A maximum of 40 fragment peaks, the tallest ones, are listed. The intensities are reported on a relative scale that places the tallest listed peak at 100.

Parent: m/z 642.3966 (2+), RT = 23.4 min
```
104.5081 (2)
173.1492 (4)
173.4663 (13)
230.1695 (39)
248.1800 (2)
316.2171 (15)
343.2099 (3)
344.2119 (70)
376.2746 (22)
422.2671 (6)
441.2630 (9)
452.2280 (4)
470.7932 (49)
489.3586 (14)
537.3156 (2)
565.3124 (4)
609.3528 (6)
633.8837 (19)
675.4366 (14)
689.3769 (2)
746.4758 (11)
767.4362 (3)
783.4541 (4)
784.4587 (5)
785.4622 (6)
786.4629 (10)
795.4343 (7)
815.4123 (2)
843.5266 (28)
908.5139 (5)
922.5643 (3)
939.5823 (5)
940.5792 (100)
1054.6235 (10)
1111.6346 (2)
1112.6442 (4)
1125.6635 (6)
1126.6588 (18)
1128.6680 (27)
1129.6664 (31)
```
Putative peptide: (+229.16)-NPPAWLK(+229.16)
Probability: 0.99
Calculated monoisotopic mass: 1282.7803 Da
Mass error: -1.3 ppm
Share of listed intensity explained: 72%
Bonds covered: 6 of 6
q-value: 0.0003
Protein match: 40S ribosomal protein S13-like protein (CTHT_0003530, G0RZM9)
Annotation:
- 230.1695: cleaved tag
- 316.2171: a1
- 344.2119: b1
- 376.2746: y1
- 422.2671: y5++
- 441.2630: b2
- 452.2280: internal-PPAW
- 470.7932: y6++
- 489.3586: y2
- 565.3124: internal-PPAWL
- 609.3528: b4
- 633.8837: parent-NH3++
- 675.4366: y3
- 746.4758: y4
- 767.4362: a5
- 795.4343: b5
- 843.5266: y5
- 908.5139: b6
- 940.5792: y6

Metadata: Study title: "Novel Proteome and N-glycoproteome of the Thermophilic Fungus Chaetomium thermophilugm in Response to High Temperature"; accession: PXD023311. The sample was sourced from Thermochaetoides thermophila. Conditions of this sample: strain: CGMCC 3.17990; material: mycelium; medium: CCM medium; time: 3 days growth; temperature: 30, 50 and 55 °C mixed in one TMT set; fraction: 6. The sample was digested using trypsin. Fragmentation by HCD; spectra measured on Q Exactive Plus.